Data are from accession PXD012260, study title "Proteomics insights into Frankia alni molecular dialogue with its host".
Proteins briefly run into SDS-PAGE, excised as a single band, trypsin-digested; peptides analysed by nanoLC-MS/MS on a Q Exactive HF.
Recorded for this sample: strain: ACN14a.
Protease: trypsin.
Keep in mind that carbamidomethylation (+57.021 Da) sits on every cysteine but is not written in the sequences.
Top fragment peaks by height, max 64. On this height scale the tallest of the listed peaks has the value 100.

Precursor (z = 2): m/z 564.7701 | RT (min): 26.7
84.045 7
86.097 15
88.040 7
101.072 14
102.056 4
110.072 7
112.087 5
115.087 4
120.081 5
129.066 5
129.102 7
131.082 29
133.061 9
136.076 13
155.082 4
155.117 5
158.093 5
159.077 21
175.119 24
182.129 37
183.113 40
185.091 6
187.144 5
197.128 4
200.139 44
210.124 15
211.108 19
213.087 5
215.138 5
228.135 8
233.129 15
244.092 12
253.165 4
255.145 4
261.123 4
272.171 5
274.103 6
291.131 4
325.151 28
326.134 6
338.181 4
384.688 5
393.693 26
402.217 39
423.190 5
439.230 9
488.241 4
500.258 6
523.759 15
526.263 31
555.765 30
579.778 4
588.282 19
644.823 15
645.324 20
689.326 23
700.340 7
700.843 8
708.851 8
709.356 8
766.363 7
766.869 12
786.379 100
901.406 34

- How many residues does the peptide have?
  It has 9 residues.

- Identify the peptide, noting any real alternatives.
  QVDPYSTYR (0.99)

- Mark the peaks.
  84.045 imm Q-NH3; 88.040 imm D; 101.072 a1; 112.087 imm R-NH3; 136.076 imm Y; 158.093 y1-NH3; 175.119 y1; 185.091 internal DP-CO; 200.139 a2; 210.124 b2-H2O; 211.108 b2-NH3; 213.087 internal DP; 228.135 b2; 233.129 internal PY-CO; 261.123 internal PY; 325.151 b3-H2O; 326.134 b3-NH3; 338.181 y2; 384.688 y6-H2O++; 393.693 y6++; 423.190 b4-NH3; 439.230 y3; 526.263 y4; 555.765 parent-H2O++; 689.326 y5; 786.379 y6; 901.406 y7